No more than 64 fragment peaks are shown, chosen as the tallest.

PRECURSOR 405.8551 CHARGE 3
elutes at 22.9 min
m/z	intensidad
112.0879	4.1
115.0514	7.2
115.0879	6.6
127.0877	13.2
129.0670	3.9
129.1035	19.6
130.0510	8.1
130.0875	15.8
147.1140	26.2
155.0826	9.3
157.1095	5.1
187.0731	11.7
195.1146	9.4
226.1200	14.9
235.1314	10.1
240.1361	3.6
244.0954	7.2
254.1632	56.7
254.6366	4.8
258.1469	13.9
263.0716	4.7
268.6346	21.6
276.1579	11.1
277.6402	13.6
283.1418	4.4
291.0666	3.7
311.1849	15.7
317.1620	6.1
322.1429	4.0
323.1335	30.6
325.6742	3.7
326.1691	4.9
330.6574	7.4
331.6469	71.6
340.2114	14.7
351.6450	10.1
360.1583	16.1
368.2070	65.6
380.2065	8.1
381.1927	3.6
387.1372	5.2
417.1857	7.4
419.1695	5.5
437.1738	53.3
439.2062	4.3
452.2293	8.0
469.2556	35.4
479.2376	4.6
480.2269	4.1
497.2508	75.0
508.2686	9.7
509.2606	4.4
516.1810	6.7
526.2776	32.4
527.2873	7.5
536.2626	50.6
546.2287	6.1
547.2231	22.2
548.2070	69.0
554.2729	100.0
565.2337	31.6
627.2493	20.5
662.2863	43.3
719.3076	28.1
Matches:
1) RPGGEGPQ(deam)C(cam)EK (99%)
Modifications: deamidation on Q8 and carbamidomethylation on C9 | Theoretical neutral mass: 1214.5350 Da | Intensity explained: 81% | Bonds covered: 8 of 10 | Protein match: Histone PARylation factor 1 (HPF1, Q9NWY4) | Neutral mass: 1214.543 Da
Peak assignments: 554.2729 -> b6, 497.2508 -> b5, 331.6469 -> y5++, 548.2070 -> y4-NH3, 368.2070 -> b4, 254.1632 -> b2, 536.2626 -> b6-H2O, 662.2863 -> y5, 469.2556 -> a5, 526.2776 -> a6, 565.2337 -> y4, 323.1335 -> y5-NH3++, 719.3076 -> y6, 147.1140 -> y1, 547.2231 -> y4-H2O, 268.6346 -> b6-H2O++, 129.1035 -> y1-H2O, 360.1583 -> y6++, 130.0875 -> y1-NH3, 311.1849 -> b3, 340.2114 -> a4, 258.1469 -> y2-H2O, 277.6402 -> b6++, 127.0877 -> PG-CO internal, 187.0731 -> GE internal, 276.1579 -> y2, 351.6450 -> y6-NH3++, 155.0826 -> PG internal, 244.0954 -> GGE internal, 115.0514 -> GG internal, 516.1810 -> PQ(deam)C(cam)E internal, 317.1620 -> b7-H2O++, 387.1372 -> PQ(deam)C(cam) internal, 326.1691 -> b7++, 479.2376 -> b5-H2O, 480.2269 -> b5-NH3, 112.0879 -> immonium R-NH3

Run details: Organism of origin: Homo sapiens. For digestion, trypsin was used. These are HCD spectra.